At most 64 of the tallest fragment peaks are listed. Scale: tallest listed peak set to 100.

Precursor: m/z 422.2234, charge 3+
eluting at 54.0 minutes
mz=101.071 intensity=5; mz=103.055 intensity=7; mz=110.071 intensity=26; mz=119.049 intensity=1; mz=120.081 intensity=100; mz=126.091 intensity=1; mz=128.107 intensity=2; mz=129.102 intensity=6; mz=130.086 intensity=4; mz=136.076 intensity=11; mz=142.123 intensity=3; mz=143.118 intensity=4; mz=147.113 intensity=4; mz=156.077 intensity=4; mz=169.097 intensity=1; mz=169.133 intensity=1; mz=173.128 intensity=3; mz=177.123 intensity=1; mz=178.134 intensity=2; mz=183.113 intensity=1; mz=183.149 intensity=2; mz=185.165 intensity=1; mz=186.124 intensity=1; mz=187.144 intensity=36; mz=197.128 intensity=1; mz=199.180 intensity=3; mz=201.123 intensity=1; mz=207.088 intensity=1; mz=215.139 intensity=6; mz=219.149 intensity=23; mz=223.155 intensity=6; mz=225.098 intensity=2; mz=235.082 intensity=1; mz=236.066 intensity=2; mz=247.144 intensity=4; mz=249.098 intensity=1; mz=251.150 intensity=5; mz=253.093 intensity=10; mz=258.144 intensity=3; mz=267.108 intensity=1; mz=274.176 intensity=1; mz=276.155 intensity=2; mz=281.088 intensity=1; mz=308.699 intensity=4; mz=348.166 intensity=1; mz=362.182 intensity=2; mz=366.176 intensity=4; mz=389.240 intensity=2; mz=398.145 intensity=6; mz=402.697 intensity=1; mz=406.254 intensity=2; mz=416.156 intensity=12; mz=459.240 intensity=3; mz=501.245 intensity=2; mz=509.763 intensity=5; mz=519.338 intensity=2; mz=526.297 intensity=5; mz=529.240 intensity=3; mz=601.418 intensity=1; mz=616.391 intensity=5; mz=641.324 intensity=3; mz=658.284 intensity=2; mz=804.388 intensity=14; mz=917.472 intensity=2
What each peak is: 147.113 is y1 +K | 276.155 is y2 +E | 389.240 is y3 +I | 526.297 is y4 +H | 641.324 is y5 +D | 804.388 is y6 +Y | 402.697 is y6²⁺ | 917.472 is y7 +L | 459.240 is y7²⁺ | 509.763 is y8²⁺ +T | 247.144 is b2 +FV | 129.102 is y1-H2O | 130.086 is y1-NH3 | 258.144 is y2-H2O | 501.245 is y8-NH3²⁺ | 219.149 is a2 | 173.128 is internal-VT-CO | 183.113 is internal-VT-H2O | 187.144 is internal-TL-CO | 197.128 is internal-TL-H2O | 201.123 is internal-VT | 215.139 is internal-TL | 223.155 is internal-HI-CO | 225.098 is internal-DH-CO | 251.150 is internal-HI | 253.093 is internal-DH | 366.176 is internal-DHI | 416.156 is internal-YDH | 529.240 is internal-LYDH | 110.071 is imm H | 120.081 is imm F | 136.076 is imm Y
Peptide: FVTLYDHIEK (prob. 99%)
Theoretical neutral mass: 1263.6499 Da
Share of listed intensity explained: 80%
Backbone bonds with an ion: 8 of 9
Stretches of unproven order: F1-V2

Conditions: The sample was sourced from Brugia malayi. Recorded for this sample: material: microfilariae; time: microfilariae; treatment: PNGase F deglycosylation in 18O water; extract: total tryptic peptides (no enrichment). Digestion: trypsin. For these measurements the instrument was Q Exactive and fragmentation was done by HCD.